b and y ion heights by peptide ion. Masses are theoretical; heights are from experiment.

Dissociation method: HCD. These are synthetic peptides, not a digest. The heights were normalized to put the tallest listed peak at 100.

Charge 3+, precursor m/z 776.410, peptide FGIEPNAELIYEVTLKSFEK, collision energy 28
147.11 , 3 y1
205.10 , 12 b2
276.16 , 2 y2
318.18 , 19 b3
423.22 , 1 y3
447.22 , 18 b4
476.28 , 2 y8^2
510.26 , 6 y4
622.33 , 5 y10^2
638.35 , 10 y5
678.87 , 3 y11^2
735.42 , 4 y12^2
751.43 , 3 y6
799.94 , 5 y13^2
835.46 , 5 y14^2
852.48 , 7 y7
858.40 , 1 b8
892.48 , 5 y15^2
941.00 , 100 y16^2
951.55 , 5 y8
971.48 , 3 b9
1005.53 , 22 y17^2
1062.07 , 4 y18^2
1080.59 , 5 y9
1084.57 , 2 b10
1090.58 , 7 y19^2
1091.06 , 10 b19^2
1243.66 , 12 y10
1356.74 , 6 y11
1469.82 , 2 y12
1598.87 , 1 y13

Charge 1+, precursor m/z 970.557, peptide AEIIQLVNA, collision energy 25
201.09 , 6 b2
204.10 , 5 y2
303.17 , 3 y3
314.17 , 41 b3
416.25 , 4 y4
427.26 , 34 b4
544.31 , 21 y5
555.31 , 62 b5
657.39 , 6 y6
668.40 , 100 b6
767.47 , 69 b7
881.51 , 9 b8

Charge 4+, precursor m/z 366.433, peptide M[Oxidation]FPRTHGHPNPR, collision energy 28
136.59 , 1 y2^2
175.12 , 7 y1
242.14 , 100 y4^2
272.17 , 48 y2
295.11 , 2 b2
310.67 , 3 y5^2
339.18 , 3 y6^2
357.86 , 2 y9^3
386.21 , 30 y3
390.21 , 58 y10^3
407.71 , 2 y7^2
422.20 , 6 b7^2
439.23 , 12 y11^3
458.23 , 2 y8^2
483.27 , 48 y4
490.73 , 1 b8^2
584.81 , 1 y10^2
620.33 , 1 y5
649.31 , 1 b5
658.34 , 3 y11^2
677.35 , 2 y6
786.37 , 1 b6
843.39 , 8 b7

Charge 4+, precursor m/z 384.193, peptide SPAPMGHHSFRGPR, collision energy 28
175.12 , 2 y1
185.09 , 10 b2
256.13 , 3 b3
286.16 , 4 y7^3
329.19 , 2 y3
331.84 , 3 y8^3
350.85 , 3 y9^3
360.20 , 7 y6^2
394.53 , 7 y10^3
426.88 , 100 y11^3
428.73 , 18 y7^2
450.56 , 20 y12^3
482.91 , 1 y13^3
497.26 , 6 y8^2
525.77 , 50 y9^2
591.29 , 51 y10^2
631.80 , 2 b12^2
639.82 , 28 y11^2
675.34 , 4 y12^2

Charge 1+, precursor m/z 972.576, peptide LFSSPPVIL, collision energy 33
245.19 , 4 y2
261.16 , 5 b2
441.31 , 9 y4
538.36 , 100 y5
625.39 , 1 y6
728.40 , 3 b7
841.48 , 2 b8

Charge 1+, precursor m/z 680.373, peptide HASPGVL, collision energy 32
132.10 , 1 y1
209.10 , 99 b2
231.17 , 9 y2
288.19 , 3 y3
296.14 , 100 b3
385.24 , 57 y4
393.19 , 2 b4
450.21 , 7 b5
472.28 , 42 y5
549.28 , 30 b6

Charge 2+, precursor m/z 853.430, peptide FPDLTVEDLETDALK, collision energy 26
147.11 , 16 y1
245.13 , 10 b2
260.20 , 7 y2
331.23 , 17 y3
360.16 , 26 b3
473.24 , 29 b4
547.31 , 11 y5
574.29 , 16 b5
673.36 , 15 b6
676.35 , 6 y6
779.90 , 100 y14^2
789.44 , 13 y7
802.40 , 10 b7
904.46 , 23 y8
917.43 , 12 b8
1030.51 , 11 b9
1033.50 , 54 y9
1132.57 , 48 y10
1159.55 , 11 b10
1233.62 , 86 y11
1346.70 , 12 y12
1375.63 , 14 b12
1446.66 , 8 b13
1461.73 , 29 y13
1559.75 , 6 b14

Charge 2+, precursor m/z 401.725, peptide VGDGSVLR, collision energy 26
157.10 , 17 b2
175.12 , 4 y1
272.12 , 5 b3
288.20 , 2 y2
387.27 , 5 y3
474.30 , 5 y4
531.32 , 27 y5
646.35 , 41 y6
703.37 , 100 y7

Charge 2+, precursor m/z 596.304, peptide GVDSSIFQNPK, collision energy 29
147.11 , 4 y1
157.10 , 63 b2
244.17 , 30 y2
272.12 , 38 b3
317.17 , 2 y5^2
358.21 , 36 y3
359.16 , 12 b4
373.71 , 2 y6^2
417.23 , 2 y7^2
446.19 , 6 b5
460.75 , 1 y8^2
486.27 , 26 y4
559.27 , 3 b6
633.34 , 100 y5
746.42 , 44 y6
833.45 , 38 y7
920.48 , 32 y8
1035.51 , 60 y9

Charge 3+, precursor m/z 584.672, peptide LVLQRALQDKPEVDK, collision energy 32
147.11 , 7 y1
213.16 , 18 b2
262.14 , 6 y2
341.22 , 2 b6^2
358.20 , 2 y6^2
361.21 , 6 y3
490.25 , 1 y4
587.30 , 24 y5
610.40 , 1 b5
649.86 , 4 y11^2
681.44 , 4 b6
696.40 , 1 b12^2
713.89 , 14 y12^2
715.40 , 8 y6
770.43 , 100 y13^2
794.52 , 4 b7
803.45 , 5 b14^2
819.96 , 23 y14^2
830.43 , 4 y7
922.58 , 3 b8
958.48 , 2 y8
1037.61 , 5 b9
1165.71 , 2 b10

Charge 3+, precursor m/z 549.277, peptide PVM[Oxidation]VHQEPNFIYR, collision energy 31
175.12 , 10 y1
197.13 , 16 b2
338.18 , 16 y2
344.16 , 11 b3
354.68 , 35 b6^2
405.22 , 29 y6^2
419.20 , 25 b7^2
443.23 , 8 b4
451.27 , 13 y3
467.73 , 2 b8^2
524.75 , 11 b9^2
580.29 , 18 b5
598.33 , 20 y4
602.30 , 19 y9^2
651.83 , 2 y10^2
708.35 , 3 b6
712.38 , 21 y5
725.35 , 16 y11^2
774.89 , 15 y12^2
809.43 , 100 y6
837.39 , 11 b7
938.47 , 24 y7
1066.53 , 16 y8
1203.59 , 5 y9

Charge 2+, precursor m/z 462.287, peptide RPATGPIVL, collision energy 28
132.10 , 15 y1
231.17 , 21 y2
290.66 , 26 b6^2
347.21 , 5 b7^2
396.74 , 6 b8^2
483.27 , 19 b5
580.32 , 1 b6
693.40 , 100 b7
792.47 , 26 b8